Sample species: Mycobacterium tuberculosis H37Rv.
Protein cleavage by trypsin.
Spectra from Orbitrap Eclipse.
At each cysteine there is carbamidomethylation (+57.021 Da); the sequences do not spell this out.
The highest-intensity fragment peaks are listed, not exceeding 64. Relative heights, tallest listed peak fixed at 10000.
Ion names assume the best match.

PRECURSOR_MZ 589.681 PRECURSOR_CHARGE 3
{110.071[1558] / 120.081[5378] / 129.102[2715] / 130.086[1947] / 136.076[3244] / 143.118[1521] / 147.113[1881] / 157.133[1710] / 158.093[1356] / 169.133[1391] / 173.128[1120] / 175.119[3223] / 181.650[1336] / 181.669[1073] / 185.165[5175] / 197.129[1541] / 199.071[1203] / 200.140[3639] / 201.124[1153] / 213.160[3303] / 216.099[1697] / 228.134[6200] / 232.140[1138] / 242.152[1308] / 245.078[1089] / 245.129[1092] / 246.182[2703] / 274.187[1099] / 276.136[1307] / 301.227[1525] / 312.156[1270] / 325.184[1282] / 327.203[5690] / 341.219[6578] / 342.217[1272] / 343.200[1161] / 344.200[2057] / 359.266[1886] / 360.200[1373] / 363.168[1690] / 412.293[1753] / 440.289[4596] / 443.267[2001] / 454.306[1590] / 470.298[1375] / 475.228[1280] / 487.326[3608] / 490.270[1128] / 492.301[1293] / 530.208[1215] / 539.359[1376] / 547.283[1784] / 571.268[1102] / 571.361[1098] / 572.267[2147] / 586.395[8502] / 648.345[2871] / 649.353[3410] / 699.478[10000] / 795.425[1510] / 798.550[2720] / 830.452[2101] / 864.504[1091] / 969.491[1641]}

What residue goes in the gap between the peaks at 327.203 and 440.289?
gap=113.086; residue=leucine or isoleucine (L/I); residue mass=113.084

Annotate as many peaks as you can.
y1 +K 147.113
y2 +V 246.182
y3 +I 359.266
y4 +Q 487.326
y5 +V 586.395
y6 +I 699.478
y7 +V 798.550
b2 +VL 213.160
b3 +N 327.203
b4 +I 440.289
b5 +V 539.359
b9 969.491
y1-H2O 129.102
y1-NH3 130.086
y4-NH3 470.298
a2 185.165
a4 412.293
int. LNI 341.219
int. IVQI 454.306

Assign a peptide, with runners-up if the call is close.
1. VLNIVADDEVIVQIVK (firm)

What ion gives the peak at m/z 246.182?
The ion y2 accounts for m/z 246.182: the last 2 residues (VK), charge 1+.

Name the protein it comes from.
Chorismate pyruvate-lyase (Rv2949c, P9WIC5), residues 31 to 46.